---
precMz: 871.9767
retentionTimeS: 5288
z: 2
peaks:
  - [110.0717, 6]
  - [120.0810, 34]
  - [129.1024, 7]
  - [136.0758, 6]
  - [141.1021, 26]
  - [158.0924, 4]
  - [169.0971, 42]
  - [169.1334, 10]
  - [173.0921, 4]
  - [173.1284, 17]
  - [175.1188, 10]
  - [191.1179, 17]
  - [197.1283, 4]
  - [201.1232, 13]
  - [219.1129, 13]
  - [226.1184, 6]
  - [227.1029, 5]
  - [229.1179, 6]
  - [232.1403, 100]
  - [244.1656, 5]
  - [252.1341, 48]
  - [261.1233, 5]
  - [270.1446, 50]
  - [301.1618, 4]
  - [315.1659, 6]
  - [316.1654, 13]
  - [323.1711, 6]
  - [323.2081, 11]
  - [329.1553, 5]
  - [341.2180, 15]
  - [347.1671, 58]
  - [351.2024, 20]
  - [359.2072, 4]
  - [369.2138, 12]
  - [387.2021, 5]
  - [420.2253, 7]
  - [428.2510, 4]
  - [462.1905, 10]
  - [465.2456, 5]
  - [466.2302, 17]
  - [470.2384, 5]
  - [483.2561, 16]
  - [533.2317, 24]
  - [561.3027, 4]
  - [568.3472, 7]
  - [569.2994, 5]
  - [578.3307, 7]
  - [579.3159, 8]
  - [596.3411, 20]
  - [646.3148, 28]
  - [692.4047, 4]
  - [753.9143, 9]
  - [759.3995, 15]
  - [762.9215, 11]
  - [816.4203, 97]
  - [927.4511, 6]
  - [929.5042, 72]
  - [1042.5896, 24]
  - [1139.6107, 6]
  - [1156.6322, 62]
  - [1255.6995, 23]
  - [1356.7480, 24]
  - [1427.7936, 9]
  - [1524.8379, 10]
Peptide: FAPATVNLLGLLADN(+0.98)GR
P(correct): 99%
Modified residues: deamidation on N15; Formula: C78H127N21O24; Calculated monoisotopic mass: 1741.9363 Da; Precursor mass error: +1.5 ppm; Explained intensity: 85%; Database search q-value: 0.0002; Residues the ladder does not order: F1-A2
Fragment matches:
F immonium: 120.0810
internal AP-CO: 141.1021
y(1)-NH3: 158.0924
internal AP: 169.0971
internal AT: 173.0921
internal TV-CO: 173.1284
y(1): 175.1188
a(2): 191.1179
internal TV: 201.1232
b(2): 219.1129
y(2): 232.1403
internal PAT-H2O: 252.1341
internal PAT: 270.1446
internal TVN: 315.1659
b(3): 316.1654
y(3)-H2O: 329.1553
internal NLL: 341.2180
y(3): 347.1671
a(4): 359.2072
internal PATV: 369.2138
b(4): 387.2021
internal TVNL: 428.2510
y(4): 462.1905
b(5)-H2O: 470.2384
internal PATVN: 483.2561
y(5): 533.2317
internal PATVNL: 596.3411
y(6): 646.3148
y(15)-H2O(2+): 753.9143
y(7): 759.3995
y(15)(2+): 762.9215
y(8): 816.4203
y(9): 929.5042
y(10): 1042.5896
y(11)-NH3: 1139.6107
y(11): 1156.6322
y(12): 1255.6995
y(13): 1356.7480
y(14): 1427.7936
y(15): 1524.8379

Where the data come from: Derived from Drosophila melanogaster. Protease for the digest: trypsin. Spectra were acquired by HCD fragmentation; the instrument was Q Exactive.